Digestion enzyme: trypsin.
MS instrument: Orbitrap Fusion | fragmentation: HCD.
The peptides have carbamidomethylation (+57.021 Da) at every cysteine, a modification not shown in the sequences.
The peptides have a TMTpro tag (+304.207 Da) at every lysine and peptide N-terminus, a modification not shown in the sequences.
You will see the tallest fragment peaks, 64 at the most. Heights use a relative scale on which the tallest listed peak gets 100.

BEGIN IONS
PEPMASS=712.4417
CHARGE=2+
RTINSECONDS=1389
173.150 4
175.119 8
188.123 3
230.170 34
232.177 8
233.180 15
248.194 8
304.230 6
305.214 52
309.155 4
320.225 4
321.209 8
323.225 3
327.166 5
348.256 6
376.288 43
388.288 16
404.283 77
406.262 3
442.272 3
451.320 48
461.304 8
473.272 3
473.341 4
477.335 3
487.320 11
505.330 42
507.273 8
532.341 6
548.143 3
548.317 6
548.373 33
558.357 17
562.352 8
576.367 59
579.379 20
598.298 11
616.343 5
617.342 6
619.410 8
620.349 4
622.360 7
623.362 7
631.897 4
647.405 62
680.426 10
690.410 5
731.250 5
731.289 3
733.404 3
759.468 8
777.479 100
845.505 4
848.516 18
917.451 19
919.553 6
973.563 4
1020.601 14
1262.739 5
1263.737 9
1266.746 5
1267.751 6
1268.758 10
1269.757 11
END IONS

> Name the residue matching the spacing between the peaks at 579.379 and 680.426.
That is a gap of 101.047, so it matches threonine (T) (residue mass 101.048).

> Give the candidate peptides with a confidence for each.
VTAAPTQK 99%

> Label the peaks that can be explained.
- y1, 451.320
- y2, 579.379
- y3, 680.426
- y4, 777.479
- y5, 848.516
- y6, 919.553
- y7, 1020.601
- b1, 404.283
- b2, 505.330
- b3, 576.367
- b4, 647.405
- b6, 845.505
- b7, 973.563
- y2-NH3, 562.352
- y4-H2O, 759.468
- b2-H2O, 487.320
- b3-H2O, 558.357
- a1, 376.288
- a2, 477.335
- a3, 548.373
- a4, 619.410
- internal PTQ-H2O, 309.155
- internal PTQ, 327.166
- whole tag, 305.214

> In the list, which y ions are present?
y1, y2, y3, y4, y5, y6 and y7.